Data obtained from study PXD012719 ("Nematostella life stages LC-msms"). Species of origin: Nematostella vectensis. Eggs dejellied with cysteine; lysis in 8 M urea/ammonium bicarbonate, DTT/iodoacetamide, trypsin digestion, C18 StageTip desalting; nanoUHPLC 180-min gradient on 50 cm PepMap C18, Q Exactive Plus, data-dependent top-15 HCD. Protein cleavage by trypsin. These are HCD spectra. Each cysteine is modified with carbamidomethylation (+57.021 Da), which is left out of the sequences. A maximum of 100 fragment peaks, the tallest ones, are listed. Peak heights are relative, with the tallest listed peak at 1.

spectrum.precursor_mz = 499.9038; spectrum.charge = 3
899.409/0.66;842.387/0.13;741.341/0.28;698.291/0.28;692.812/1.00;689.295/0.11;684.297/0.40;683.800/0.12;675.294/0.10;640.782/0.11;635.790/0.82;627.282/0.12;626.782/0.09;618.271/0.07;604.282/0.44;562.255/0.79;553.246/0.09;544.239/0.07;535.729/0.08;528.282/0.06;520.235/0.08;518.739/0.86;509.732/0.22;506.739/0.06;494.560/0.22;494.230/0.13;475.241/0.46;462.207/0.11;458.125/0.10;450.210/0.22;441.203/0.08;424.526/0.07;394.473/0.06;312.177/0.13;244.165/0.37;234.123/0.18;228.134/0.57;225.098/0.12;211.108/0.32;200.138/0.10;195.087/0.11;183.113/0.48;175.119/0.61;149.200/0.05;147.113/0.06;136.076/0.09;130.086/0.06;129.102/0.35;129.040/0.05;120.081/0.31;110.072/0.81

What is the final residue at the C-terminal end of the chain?
It is arginine (R).

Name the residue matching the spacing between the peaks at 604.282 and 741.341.
The peaks are 137.059 apart, matching histidine (H) with residue mass 137.059.

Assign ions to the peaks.
175.119 (y1) | 312.177 (y2) | 475.241 (y3) | 604.282 (y4) | 741.341 (y5) | 842.387 (y6) | 899.409 (y7) | 450.210 (y7++) | 518.739 (y8++) | 562.255 (y9++) | 635.790 (y10++) | 692.812 (y11++) | 462.207 (y11+++) | 228.134 (b2) | 441.203 (y7-H2O++) | 509.732 (y8-H2O++) | 553.246 (y9-H2O++) | 626.782 (y10-H2O++) | 627.282 (y10-NH3++) | 683.800 (y11-H2O++) | 684.297 (y11-NH3++) | 211.108 (b2-NH3) | 200.138 (a2) | 494.230 (precursor-NH3+++) | 195.087 (internal HG) | 225.098 (internal SH) | 110.072 (immonium H) | 120.081 (immonium F) | 136.076 (immonium Y) | 494.560 (precursor-NH3+++ isotope)

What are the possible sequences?
LNFSHGTHEYHR [secure]